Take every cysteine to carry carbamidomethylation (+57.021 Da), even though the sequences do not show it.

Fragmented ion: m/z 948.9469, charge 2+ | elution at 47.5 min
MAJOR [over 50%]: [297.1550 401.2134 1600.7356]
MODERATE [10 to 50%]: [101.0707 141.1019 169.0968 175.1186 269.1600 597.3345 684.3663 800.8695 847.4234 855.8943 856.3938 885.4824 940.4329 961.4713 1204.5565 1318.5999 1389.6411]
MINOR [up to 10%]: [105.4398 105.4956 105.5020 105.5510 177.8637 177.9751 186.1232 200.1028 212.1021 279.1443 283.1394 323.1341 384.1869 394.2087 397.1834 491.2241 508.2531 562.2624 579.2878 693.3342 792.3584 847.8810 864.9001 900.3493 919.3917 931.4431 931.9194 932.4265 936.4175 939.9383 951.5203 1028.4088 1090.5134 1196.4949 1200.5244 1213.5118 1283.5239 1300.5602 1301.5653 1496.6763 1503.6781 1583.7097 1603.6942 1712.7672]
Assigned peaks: y1 175.1186; y3 401.2134; y5 597.3345; y6 684.3663; y7 847.4234; y8 961.4713; y9 1090.5134; y10 1204.5565; y11 1318.5999; y12 1389.6411; y13 1503.6781; y14 1600.7356; y14^2+ 800.8695; y15^2+ 864.9001; b2 169.0968; b3 297.1550; b4 394.2087; b5 508.2531; b6 579.2878; b7 693.3342; b9 936.4175; b11 1213.5118; b12 1300.5602; b14 1496.6763; y3-17 384.1869; y11-17 1301.5653; y14-17 1583.7097; y14-17^2+ 792.3584; y15-18^2+ 855.8943; y15-17^2+ 856.3938; b3-18 279.1443; b5-17 491.2241; b6-17 562.2624; b9-17 919.3917; b11-17 1196.4949; b12-17 1283.5239; a2 141.1019; a3 269.1600; parent-18^2+ 939.9383; parent-17^2+ 940.4329; internal AQ 200.1028; internal PN 212.1021; internal PNA 283.1394; internal PNAN 397.1834; Q immonium 101.0707
Assignment: PAQPNANNENYSPVPER - high, 99%
Modifications: none; Molecular formula: C80H121N25O29; Calculated monoisotopic mass: 1895.8762 Da; Explained intensity: 91%; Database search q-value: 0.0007; Protein's organism: Bacteroides intestinalis

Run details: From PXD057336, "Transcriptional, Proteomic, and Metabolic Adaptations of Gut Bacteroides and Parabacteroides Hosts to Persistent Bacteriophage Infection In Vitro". Digestion protease: trypsin. Measured on Orbitrap Exploris 480 (HCD).